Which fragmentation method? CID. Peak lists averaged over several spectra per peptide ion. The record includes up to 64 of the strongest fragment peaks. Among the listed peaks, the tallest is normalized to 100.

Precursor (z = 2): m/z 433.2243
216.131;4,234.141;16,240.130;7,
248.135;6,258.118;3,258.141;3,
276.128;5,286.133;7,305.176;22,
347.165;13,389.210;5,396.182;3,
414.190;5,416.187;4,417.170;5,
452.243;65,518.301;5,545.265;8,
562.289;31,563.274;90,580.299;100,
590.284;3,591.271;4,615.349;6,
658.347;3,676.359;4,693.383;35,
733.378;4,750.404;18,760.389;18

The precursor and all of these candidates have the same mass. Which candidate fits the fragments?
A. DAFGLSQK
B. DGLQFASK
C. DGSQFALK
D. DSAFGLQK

Option B. Matching b and y ions: 2 for A, 8 for B, 2 for C and 2 for D.

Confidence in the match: confident, 99%
What each peak is: y2 (234.141); y3 (305.176); y4 (452.243); y5 (580.299); y6 (693.383); y7 (750.404); b3 (286.133); b4 (414.190); y2-H2O (216.131); y5-H2O (562.289); y5-NH3 (563.274); y6-NH3 (676.359); y7-NH3 (733.378); b4-H2O (396.182); a3 (258.141); internal QF-CO (248.135); internal QF (276.128); internal QFA (347.165); internal LQF (389.210)